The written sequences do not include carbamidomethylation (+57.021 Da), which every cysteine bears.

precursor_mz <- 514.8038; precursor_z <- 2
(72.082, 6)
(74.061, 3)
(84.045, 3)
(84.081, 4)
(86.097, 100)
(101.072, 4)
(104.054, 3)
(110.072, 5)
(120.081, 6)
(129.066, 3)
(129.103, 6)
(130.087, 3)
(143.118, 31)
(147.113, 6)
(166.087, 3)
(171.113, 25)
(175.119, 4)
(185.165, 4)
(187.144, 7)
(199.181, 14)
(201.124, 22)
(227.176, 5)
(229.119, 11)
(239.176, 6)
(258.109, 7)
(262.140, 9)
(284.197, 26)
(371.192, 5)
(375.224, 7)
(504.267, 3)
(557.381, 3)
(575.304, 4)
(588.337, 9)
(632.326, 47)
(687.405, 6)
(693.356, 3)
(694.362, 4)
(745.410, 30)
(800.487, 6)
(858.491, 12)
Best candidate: GLLLGAELDK [99%]
Modifications: none; Chemical formula: C46H81N11O15; Monoisotopic mass: 1027.5914 Da; Error: +1.6 ppm; Share of listed intensity explained: 84%; Source protein: Succinylornithine transaminase (astC, Q7N2G7); Protein's organism: Photorhabdus laumondii; Measured neutral mass: 1027.593 Da; Order not fixed by the main ion series: G1-L2
Matched peaks: 84.045 is imm. E-H2O, 84.081 is imm. K-NH3, 86.097 is imm. L/I, 101.072 is internal GA-CO, 129.066 is internal GA, 129.103 is y1-H2O, 130.087 is y1-NH3, 143.118 is a2, 147.113 is y1, 171.113 is b2, 199.181 is internal LL-CO, 201.124 is internal LD-CO, 227.176 is internal LL, 229.119 is internal LD, 258.109 is internal GAE, 262.140 is y2, 284.197 is b3, 371.192 is internal LGAE, 375.224 is y3, 504.267 is y4, 575.304 is y5, 632.326 is y6, 745.410 is y7, 858.491 is y8

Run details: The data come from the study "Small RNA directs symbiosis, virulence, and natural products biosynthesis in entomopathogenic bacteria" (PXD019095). organism=Photorhabdus laumondii. Enzyme: trypsin. Spectra from Q Exactive.